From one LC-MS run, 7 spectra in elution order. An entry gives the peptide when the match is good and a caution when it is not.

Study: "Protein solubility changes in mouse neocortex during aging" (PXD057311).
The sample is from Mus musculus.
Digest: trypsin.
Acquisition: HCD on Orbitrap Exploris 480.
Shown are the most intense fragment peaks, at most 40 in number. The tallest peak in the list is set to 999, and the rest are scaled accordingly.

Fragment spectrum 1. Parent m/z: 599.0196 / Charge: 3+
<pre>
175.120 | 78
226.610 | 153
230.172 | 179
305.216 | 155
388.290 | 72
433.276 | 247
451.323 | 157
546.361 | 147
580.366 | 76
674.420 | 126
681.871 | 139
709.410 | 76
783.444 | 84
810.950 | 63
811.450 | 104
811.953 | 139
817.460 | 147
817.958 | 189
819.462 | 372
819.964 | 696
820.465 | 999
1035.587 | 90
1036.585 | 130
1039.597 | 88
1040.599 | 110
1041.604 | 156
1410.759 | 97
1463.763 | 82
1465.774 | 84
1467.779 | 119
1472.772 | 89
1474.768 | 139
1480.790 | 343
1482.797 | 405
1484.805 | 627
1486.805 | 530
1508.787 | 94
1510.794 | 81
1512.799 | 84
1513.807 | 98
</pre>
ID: [TMTpro]-QLQQQREEK[TMTpro]
ID confidence: 90%
Calculated mass: 1794.0245 Da; Cleavages seen: 6 of 8; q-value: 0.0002; Order not fixed by the main ion series: Q4-R6
Ions assigned:
<pre>
175.120 | 78 <?>
226.610 | 153 <?>
230.172 | 179 <?>
305.216 | 155 <tag ion>
388.290 | 72 <?>
433.276 | 247 <b1>
451.323 | 157 <y1>
546.361 | 147 <b2>
580.366 | 76 <y2>
674.420 | 126 <b3>
681.871 | 139 <?>
709.410 | 76 <y3>
783.444 | 84 <?>
810.950 | 63 <?>
811.450 | 104 <?>
811.953 | 139 <?>
817.460 | 147 <?>
817.958 | 189 <?>
819.462 | 372 <?>
819.964 | 696 <?>
820.465 | 999 <?>
1035.587 | 90 <?>
1036.585 | 130 <?>
1039.597 | 88 <?>
1040.599 | 110 <?>
1041.604 | 156 <?>
1410.759 | 97 <?>
1463.763 | 82 <?>
1465.774 | 84 <?>
1467.779 | 119 <?>
1472.772 | 89 <?>
1474.768 | 139 <?>
1480.790 | 343 <?>
1482.797 | 405 <?>
1484.805 | 627 <?>
1486.805 | 530 <?>
1508.787 | 94 <?>
1510.794 | 81 <?>
1512.799 | 84 <?>
1513.807 | 98 <?>
</pre>

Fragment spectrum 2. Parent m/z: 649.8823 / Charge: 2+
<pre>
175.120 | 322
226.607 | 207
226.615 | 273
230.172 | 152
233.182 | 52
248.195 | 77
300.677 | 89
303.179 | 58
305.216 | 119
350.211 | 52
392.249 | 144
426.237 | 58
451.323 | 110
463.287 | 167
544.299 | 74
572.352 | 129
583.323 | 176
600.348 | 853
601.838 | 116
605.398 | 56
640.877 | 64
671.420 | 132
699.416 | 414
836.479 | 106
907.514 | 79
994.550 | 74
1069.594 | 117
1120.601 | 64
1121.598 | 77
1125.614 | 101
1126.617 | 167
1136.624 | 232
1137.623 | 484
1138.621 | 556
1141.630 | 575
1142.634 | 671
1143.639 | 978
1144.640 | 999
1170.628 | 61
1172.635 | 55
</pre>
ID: [TMTpro]-SAHVPSLQR
ID confidence: 99%
Calculated mass: 1297.7427 Da; Cleavages seen: 6 of 8; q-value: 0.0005; Order not fixed by the main ion series: P5-L7
Ions assigned:
<pre>
175.120 | 322 <y1>
226.607 | 207 <?>
226.615 | 273 <?>
230.172 | 152 <?>
233.182 | 52 <?>
248.195 | 77 <?>
300.677 | 89 <y5++>
303.179 | 58 <y2>
305.216 | 119 <tag ion>
350.211 | 52 <b4++>
392.249 | 144 <b1>
426.237 | 58 <int. PSLQ>
451.323 | 110 <?>
463.287 | 167 <b2>
544.299 | 74 <?>
572.352 | 129 <a3>
583.323 | 176 <y5-NH3>
600.348 | 853 <b3>
601.838 | 116 <?>
605.398 | 56 <?>
640.877 | 64 <precursor-H2O++>
671.420 | 132 <a4>
699.416 | 414 <b4>
836.479 | 106 <y7>
907.514 | 79 <y8>
994.550 | 74 <?>
1069.594 | 117 <?>
1120.601 | 64 <?>
1121.598 | 77 <?>
1125.614 | 101 <?>
1126.617 | 167 <?>
1136.624 | 232 <?>
1137.623 | 484 <?>
1138.621 | 556 <?>
1141.630 | 575 <?>
1142.634 | 671 <?>
1143.639 | 978 <?>
1144.640 | 999 <?>
1170.628 | 61 <?>
1172.635 | 55 <?>
</pre>

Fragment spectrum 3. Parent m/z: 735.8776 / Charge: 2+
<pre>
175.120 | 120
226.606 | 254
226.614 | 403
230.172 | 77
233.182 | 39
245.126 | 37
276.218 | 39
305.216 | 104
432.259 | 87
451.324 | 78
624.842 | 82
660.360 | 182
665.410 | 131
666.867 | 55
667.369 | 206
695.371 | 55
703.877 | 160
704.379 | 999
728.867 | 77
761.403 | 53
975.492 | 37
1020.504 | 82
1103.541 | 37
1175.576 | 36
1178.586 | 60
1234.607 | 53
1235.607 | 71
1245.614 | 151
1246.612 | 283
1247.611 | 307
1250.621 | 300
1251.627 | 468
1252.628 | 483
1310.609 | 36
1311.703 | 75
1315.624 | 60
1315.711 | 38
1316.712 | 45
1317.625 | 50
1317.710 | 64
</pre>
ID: [TMTpro]-M[Oxidation]MQAQEAVSR
ID confidence: 50%
Could also be: [TMTpro]-MM[Oxidation]QAQEAVSR (confidence 10%); another sequence or form (confidence 40%)
Positional isomers that this scan does not fully resolve.
Ions assigned (best match):
<pre>
175.120 | 120 <y1>
226.606 | 254 <?>
226.614 | 403 <?>
230.172 | 77 <?>
233.182 | 39 <?>
245.126 | 37 <y2-NH3>
276.218 | 39 <?>
305.216 | 104 <tag ion>
432.259 | 87 <y4>
451.324 | 78 <?>
624.842 | 82 <?>
660.360 | 182 <?>
665.410 | 131 <?>
666.867 | 55 <?>
667.369 | 206 <?>
695.371 | 55 <?>
703.877 | 160 <precursor-CH4SO++>
704.379 | 999 <?>
728.867 | 77 <?>
761.403 | 53 <?>
975.492 | 37 <b6-CH4SO>
1020.504 | 82 <?>
1103.541 | 37 <?>
1175.576 | 36 <?>
1178.586 | 60 <?>
1234.607 | 53 <?>
1235.607 | 71 <?>
1245.614 | 151 <?>
1246.612 | 283 <?>
1247.611 | 307 <?>
1250.621 | 300 <?>
1251.627 | 468 <?>
1252.628 | 483 <?>
1310.609 | 36 <?>
1311.703 | 75 <?>
1315.624 | 60 <?>
1315.711 | 38 <?>
1316.712 | 45 <?>
1317.625 | 50 <?>
1317.710 | 64 <?>
</pre>

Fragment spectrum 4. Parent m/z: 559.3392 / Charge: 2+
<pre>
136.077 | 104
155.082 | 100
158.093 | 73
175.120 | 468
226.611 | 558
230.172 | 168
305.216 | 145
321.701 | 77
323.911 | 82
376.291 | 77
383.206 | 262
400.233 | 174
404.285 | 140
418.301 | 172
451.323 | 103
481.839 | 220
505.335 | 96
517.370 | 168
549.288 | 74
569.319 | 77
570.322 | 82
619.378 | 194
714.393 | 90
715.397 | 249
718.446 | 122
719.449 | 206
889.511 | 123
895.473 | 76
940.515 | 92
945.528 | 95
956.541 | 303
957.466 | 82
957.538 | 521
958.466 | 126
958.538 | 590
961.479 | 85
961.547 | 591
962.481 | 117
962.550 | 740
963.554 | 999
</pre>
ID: [TMTpro]-VSGAVPGAR
ID confidence: 98%
Calculated mass: 1116.6576 Da; Cleavages seen: 4 of 8; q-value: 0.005; Order not fixed by the main ion series: S2-A4, P6-A8
Ions assigned:
<pre>
136.077 | 104 <?>
155.082 | 100 <?>
158.093 | 73 <y1-NH3>
175.120 | 468 <y1>
226.611 | 558 <?>
230.172 | 168 <?>
305.216 | 145 <tag ion>
321.701 | 77 <?>
323.911 | 82 <?>
376.291 | 77 <a1>
383.206 | 262 <y4-NH3>
400.233 | 174 <y4>
404.285 | 140 <b1>
418.301 | 172 <?>
451.323 | 103 <?>
481.839 | 220 <?>
505.335 | 96 <?>
517.370 | 168 <?>
549.288 | 74 <?>
569.319 | 77 <?>
570.322 | 82 <?>
619.378 | 194 <b4>
714.393 | 90 <y8>
715.397 | 249 <?>
718.446 | 122 <b5>
719.449 | 206 <?>
889.511 | 123 <?>
895.473 | 76 <?>
940.515 | 92 <?>
945.528 | 95 <?>
956.541 | 303 <?>
957.466 | 82 <?>
957.538 | 521 <?>
958.466 | 126 <?>
958.538 | 590 <?>
961.479 | 85 <?>
961.547 | 591 <?>
962.481 | 117 <?>
962.550 | 740 <?>
963.554 | 999 <?>
</pre>

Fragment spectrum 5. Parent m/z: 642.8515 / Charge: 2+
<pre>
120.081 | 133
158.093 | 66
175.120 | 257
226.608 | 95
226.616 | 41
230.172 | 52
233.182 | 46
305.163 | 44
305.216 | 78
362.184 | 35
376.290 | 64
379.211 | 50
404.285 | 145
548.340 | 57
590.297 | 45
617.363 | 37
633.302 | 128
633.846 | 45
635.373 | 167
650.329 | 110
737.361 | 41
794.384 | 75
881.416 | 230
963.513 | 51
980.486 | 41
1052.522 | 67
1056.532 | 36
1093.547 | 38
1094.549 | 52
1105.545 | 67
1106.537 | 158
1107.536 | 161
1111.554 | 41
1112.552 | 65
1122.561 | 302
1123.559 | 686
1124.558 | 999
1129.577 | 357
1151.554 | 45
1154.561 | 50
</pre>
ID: [TMTpro]-VSGSPSSGFR
ID confidence: 99%
Calculated mass: 1283.6795 Da; Cleavages seen: 7 of 9; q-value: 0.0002; Order not fixed by the main ion series: P5-S7
Ions assigned:
<pre>
120.081 | 133 <F immonium>
158.093 | 66 <y1-NH3>
175.120 | 257 <y1>
226.608 | 95 <?>
226.616 | 41 <?>
230.172 | 52 <?>
233.182 | 46 <?>
305.163 | 44 <y2-NH3>
305.216 | 78 <tag ion>
362.184 | 35 <y3-NH3>
376.290 | 64 <a1>
379.211 | 50 <y3>
404.285 | 145 <b1>
548.340 | 57 <b3>
590.297 | 45 <?>
617.363 | 37 <b4-H2O>
633.302 | 128 <y6-NH3>
633.846 | 45 <precursor-H2O++>
635.373 | 167 <b4>
650.329 | 110 <y6>
737.361 | 41 <y7>
794.384 | 75 <y8>
881.416 | 230 <y9>
963.513 | 51 <b8>
980.486 | 41 <?>
1052.522 | 67 <?>
1056.532 | 36 <?>
1093.547 | 38 <?>
1094.549 | 52 <?>
1105.545 | 67 <?>
1106.537 | 158 <?>
1107.536 | 161 <?>
1111.554 | 41 <?>
1112.552 | 65 <?>
1122.561 | 302 <?>
1123.559 | 686 <?>
1124.558 | 999 <?>
1129.577 | 357 <?>
1151.554 | 45 <?>
1154.561 | 50 <?>
</pre>

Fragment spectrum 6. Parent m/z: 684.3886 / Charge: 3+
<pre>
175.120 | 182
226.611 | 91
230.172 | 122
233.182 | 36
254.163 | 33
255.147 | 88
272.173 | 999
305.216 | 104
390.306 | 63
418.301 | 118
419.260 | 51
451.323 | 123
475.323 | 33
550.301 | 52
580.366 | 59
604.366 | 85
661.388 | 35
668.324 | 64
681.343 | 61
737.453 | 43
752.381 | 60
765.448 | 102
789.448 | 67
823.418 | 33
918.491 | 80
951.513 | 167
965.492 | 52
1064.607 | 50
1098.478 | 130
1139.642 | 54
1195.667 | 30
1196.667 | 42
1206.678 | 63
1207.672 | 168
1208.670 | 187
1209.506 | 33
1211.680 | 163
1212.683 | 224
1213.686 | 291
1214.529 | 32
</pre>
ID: [TMTpro]-TSTQENVHLSQAK[TMTpro]
ID confidence: 80%
Could also be: [TMTpro]-NMATFLRGFEEK[TMTpro] (confidence 5%); another sequence or form (confidence 15%)
More than one sequence is compatible with the scan.
Ions assigned (best match):
<pre>
175.120 | 182 <?>
226.611 | 91 <?>
230.172 | 122 <?>
233.182 | 36 <?>
254.163 | 33 <?>
255.147 | 88 <?>
272.173 | 999 <?>
305.216 | 104 <tag ion>
390.306 | 63 <?>
418.301 | 118 <?>
419.260 | 51 <?>
451.323 | 123 <y1>
475.323 | 33 <?>
550.301 | 52 <?>
580.366 | 59 <?>
604.366 | 85 <?>
661.388 | 35 <?>
668.324 | 64 <?>
681.343 | 61 <?>
737.453 | 43 <y4>
752.381 | 60 <?>
765.448 | 102 <?>
789.448 | 67 <?>
823.418 | 33 <?>
918.491 | 80 <?>
951.513 | 167 <?>
965.492 | 52 <b6>
1064.607 | 50 <?>
1098.478 | 130 <?>
1139.642 | 54 <?>
1195.667 | 30 <?>
1196.667 | 42 <?>
1206.678 | 63 <?>
1207.672 | 168 <?>
1208.670 | 187 <?>
1209.506 | 33 <?>
1211.680 | 163 <?>
1212.683 | 224 <?>
1213.686 | 291 <?>
1214.529 | 32 <?>
</pre>
Probably co-isolated: [TMTpro]-LGEGQEK[TMTpro] [z=2] - b2 475.32 | y2 580.37 | b3 604.37 | b4 661.39 | y4 765.45 | b5 789.45 | b6 918.49 | y6 951.51

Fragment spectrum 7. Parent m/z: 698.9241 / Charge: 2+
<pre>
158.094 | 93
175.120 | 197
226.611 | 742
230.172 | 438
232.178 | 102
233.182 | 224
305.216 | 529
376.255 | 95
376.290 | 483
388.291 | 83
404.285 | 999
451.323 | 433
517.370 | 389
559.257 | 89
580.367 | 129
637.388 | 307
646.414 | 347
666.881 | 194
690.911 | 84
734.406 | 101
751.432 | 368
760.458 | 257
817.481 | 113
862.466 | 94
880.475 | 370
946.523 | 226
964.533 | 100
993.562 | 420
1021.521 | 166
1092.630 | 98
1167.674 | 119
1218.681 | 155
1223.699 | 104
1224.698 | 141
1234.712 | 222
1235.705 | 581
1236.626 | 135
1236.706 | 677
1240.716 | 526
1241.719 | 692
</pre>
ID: [TMTpro]-VIENGEK[TMTpro]
ID confidence: 99%
Calculated mass: 1395.8219 Da; Cleavages seen: 6 of 6; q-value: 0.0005; Order not fixed by the main ion series: none
Ions assigned:
<pre>
158.094 | 93 <?>
175.120 | 197 <?>
226.611 | 742 <?>
230.172 | 438 <?>
232.178 | 102 <?>
233.182 | 224 <?>
305.216 | 529 <tag ion>
376.255 | 95 <?>
376.290 | 483 <a1>
388.291 | 83 <?>
404.285 | 999 <b1>
451.323 | 433 <y1>
517.370 | 389 <b2>
559.257 | 89 <?>
580.367 | 129 <y2>
637.388 | 307 <y3>
646.414 | 347 <b3>
666.881 | 194 <?>
690.911 | 84 <?>
734.406 | 101 <y4-NH3>
751.432 | 368 <y4>
760.458 | 257 <b4>
817.481 | 113 <b5>
862.466 | 94 <y5-H2O>
880.475 | 370 <y5>
946.523 | 226 <b6>
964.533 | 100 <?>
993.562 | 420 <y6>
1021.521 | 166 <?>
1092.630 | 98 <?>
1167.674 | 119 <?>
1218.681 | 155 <?>
1223.699 | 104 <?>
1224.698 | 141 <?>
1234.712 | 222 <?>
1235.705 | 581 <?>
1236.626 | 135 <?>
1236.706 | 677 <?>
1240.716 | 526 <?>
1241.719 | 692 <?>
</pre>